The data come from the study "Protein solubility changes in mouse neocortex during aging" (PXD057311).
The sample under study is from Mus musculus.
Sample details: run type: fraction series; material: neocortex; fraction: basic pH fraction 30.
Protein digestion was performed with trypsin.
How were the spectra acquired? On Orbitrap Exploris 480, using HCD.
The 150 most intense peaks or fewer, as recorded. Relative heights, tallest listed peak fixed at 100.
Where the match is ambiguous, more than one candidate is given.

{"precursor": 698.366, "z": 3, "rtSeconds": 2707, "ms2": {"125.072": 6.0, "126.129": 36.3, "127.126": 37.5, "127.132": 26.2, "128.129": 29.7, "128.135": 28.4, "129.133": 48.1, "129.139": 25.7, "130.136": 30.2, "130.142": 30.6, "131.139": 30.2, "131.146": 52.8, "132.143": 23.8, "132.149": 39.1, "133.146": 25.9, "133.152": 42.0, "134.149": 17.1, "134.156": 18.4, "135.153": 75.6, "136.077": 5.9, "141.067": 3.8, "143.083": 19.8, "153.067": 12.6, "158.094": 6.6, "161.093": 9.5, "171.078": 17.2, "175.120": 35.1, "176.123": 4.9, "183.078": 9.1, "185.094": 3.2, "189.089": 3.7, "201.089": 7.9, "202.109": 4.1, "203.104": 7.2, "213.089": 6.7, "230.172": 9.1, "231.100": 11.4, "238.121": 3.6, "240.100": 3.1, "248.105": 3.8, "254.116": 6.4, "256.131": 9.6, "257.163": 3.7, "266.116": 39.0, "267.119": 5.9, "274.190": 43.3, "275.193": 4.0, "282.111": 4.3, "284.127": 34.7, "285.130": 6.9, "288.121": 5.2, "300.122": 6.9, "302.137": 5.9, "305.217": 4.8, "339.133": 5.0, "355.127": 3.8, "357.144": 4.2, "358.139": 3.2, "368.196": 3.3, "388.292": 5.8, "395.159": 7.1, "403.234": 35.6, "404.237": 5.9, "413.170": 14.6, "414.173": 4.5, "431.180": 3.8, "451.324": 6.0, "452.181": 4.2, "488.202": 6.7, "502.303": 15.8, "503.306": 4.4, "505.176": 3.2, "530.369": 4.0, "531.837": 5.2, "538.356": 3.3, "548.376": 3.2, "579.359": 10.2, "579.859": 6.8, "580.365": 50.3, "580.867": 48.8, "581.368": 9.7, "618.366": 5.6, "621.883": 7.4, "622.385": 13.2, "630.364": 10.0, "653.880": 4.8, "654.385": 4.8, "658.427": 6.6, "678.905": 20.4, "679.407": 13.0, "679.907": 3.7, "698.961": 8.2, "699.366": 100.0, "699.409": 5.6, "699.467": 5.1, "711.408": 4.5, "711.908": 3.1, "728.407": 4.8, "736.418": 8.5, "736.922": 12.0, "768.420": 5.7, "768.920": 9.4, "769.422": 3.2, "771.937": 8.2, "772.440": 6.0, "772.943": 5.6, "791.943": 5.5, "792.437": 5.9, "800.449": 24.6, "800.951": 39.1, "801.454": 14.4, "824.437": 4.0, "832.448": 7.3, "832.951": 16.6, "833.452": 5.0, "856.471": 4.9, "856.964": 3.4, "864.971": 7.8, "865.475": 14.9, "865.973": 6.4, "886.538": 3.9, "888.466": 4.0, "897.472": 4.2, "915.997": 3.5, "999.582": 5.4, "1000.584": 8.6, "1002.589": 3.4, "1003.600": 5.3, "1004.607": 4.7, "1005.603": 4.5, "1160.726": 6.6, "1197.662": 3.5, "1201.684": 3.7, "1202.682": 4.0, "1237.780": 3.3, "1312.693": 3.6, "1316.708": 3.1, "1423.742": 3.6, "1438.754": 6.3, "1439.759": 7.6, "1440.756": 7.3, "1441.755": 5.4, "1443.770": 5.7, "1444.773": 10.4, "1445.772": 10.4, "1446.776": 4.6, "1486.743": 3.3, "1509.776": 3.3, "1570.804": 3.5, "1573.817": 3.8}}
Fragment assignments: reporter = 126.129, reporter = 127.126, reporter = 127.132, reporter = 128.129, reporter = 128.135, reporter = 129.133, reporter = 129.139, reporter = 130.136, reporter = 130.142, reporter = 131.139, reporter = 131.146, reporter = 132.143, reporter = 132.149, reporter = 133.146, reporter = 133.152, reporter = 134.149, reporter = 134.156, reporter = 135.153, y1-17 = 158.094, y1 = 175.120, y1 M+1 = 176.123, b2-18 = 183.078, b2 = 201.089, y2-17 = 257.163, y2 = 274.190, y2 M+1 = 275.193, b3-18 = 284.127, b3-18 M+1 = 285.130, internal TEG = 288.121, b3 = 302.137, tag ion = 305.217, y3 = 403.234, y3 M+1 = 404.237, b4-18 = 413.170, b4-18 M+1 = 414.173, b4 = 431.180, b5 = 488.202, y4 = 502.303, y4 M+1 = 503.306, y6(2+) = 531.837, y7(2+) = 580.365, y7(2+) M+1 = 580.867, y7(2+) M+2 = 581.368, y8-64(2+) = 621.883, y5 = 630.364, y8(2+) = 653.880, y8(2+) M+1 = 654.385, internal PK[+304.2071]Q = 658.427, internal PK[+304.2071]QVE = 886.538
Candidate sequences:
1. [+42.0106]-ASTEGANNM[+15.9949]PK[+304.2071]QVEVR, almost certain, 99%
PTMs: acetylation on the N-terminus, oxidation on M9 and a TMTpro tag on K11
Formula: C80[13C]7H146N24[15N]2O31S
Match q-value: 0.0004